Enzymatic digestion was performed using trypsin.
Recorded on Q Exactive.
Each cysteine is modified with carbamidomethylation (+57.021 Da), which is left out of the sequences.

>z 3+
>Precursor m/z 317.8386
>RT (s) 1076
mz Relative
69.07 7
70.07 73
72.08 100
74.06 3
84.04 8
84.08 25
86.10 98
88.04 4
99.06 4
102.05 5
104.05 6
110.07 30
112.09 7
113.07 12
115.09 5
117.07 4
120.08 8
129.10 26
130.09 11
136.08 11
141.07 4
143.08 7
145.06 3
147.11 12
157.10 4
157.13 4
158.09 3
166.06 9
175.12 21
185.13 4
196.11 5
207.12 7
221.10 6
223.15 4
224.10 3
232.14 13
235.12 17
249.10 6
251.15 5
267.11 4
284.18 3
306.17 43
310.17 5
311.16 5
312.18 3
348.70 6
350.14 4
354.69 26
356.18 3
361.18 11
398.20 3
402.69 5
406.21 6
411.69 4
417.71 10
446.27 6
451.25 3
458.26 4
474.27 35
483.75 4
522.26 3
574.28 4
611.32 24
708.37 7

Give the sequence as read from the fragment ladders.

The precursor's neutral mass is 950.494 Da, given m/z 317.8386 and charge 3+.

The y series goes from the C-terminus, and its starting value is water plus a proton (19.018):
y1 175.12: +156.10 = R
y2 232.14: +57.02 = G
y3 361.18: +129.04 = E
y4 474.27: +113.09 = L/I
y5 611.32: +137.05 = H
y6 708.37: +97.05 = P
From the final y ion to the full peptide (MH+): 243.13 = a mass that would fit D + K, or R + S

What the steps support is [gap 243.13]PHLEGR; they leave the rest open. Leu and Ile weigh the same, so both are written L.

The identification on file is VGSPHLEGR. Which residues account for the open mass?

VGS weighs 243.122, for the gap of 243.13.
Its calculated mass is 950.493 Da, and the precursor gives 950.494.

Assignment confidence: 99%
Fragment matches: 175.12 y1 | 232.14 y2 | 361.18 y3 | 474.27 y4 | 611.32 y5 | 306.17 y5²⁺ | 708.37 y6 | 354.69 y6²⁺ | 398.20 y7²⁺ | 157.10 b2 | 158.09 y1-NH3 | 417.71 y8-H2O²⁺ | 129.10 a2 | 117.07 internal-GS-CO | 145.06 internal-GS | 207.12 internal-PH-CO | 223.15 internal-HL-CO | 235.12 internal-PH | 251.15 internal-HL | 70.07 Imm-P | 72.08 Imm-V | 84.04 Imm-E-H2O | 86.10 Imm-L/I | 102.05 Imm-E | 110.07 Imm-H | 112.09 Imm-R-NH3